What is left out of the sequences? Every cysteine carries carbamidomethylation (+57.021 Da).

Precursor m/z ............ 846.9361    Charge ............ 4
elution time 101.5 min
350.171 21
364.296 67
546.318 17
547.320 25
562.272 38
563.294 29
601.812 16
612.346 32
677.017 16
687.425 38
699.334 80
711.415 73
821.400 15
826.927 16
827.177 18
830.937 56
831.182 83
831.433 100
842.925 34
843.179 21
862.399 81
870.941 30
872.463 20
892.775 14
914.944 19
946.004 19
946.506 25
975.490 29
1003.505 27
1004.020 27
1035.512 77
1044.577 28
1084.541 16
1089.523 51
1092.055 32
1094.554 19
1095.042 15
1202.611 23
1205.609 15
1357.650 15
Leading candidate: NRLVEVPM[Oxidation]ELCHFVSLEILNLYHNCIR
Assignment confidence: 90%
Next best: none found
Modifications: oxidation on M8 | Chemical formula: C149H238N42O42S3 | Calculated monoisotopic mass: 3383.6941 Da | Mass error: +6.3 ppm | Organism: Homo sapiens | Neutral mass: 3383.715 Da | Order taken from the database: N1-E5, P7-E9, S15-E17, N24-R27
Peaks accounted for: y4 = 562.27; y5 = 699.33; y5(2+) = 350.17; y6 = 862.40; y7 = 975.49; y8 = 1089.52; y9 = 1202.61; y9(2+) = 601.81; y14(2+) = 872.46; y15(2+) = 946.00; y17(2+) = 1094.55; b5 = 612.35; b6 = 711.42; b9 = 1084.54; b11 = 1357.65; b13(2+) = 821.40; b14(2+) = 870.94; b17(2+) = 1035.51; b18(2+) = 1092.06; b20(2+) = 1205.61; p-CH4SO(4+) = 830.94; p-CH4SO(4+) iso1 = 831.18; p-CH4SO(4+) iso2 = 831.43; y15(2+) iso1 = 946.51

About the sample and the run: The sample analysed here came from Homo sapiens. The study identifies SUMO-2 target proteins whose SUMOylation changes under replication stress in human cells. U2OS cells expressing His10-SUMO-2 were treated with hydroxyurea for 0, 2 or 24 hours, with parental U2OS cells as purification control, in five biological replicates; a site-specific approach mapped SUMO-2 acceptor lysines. The protease used was trypsin. Fragmentation technique: HCD.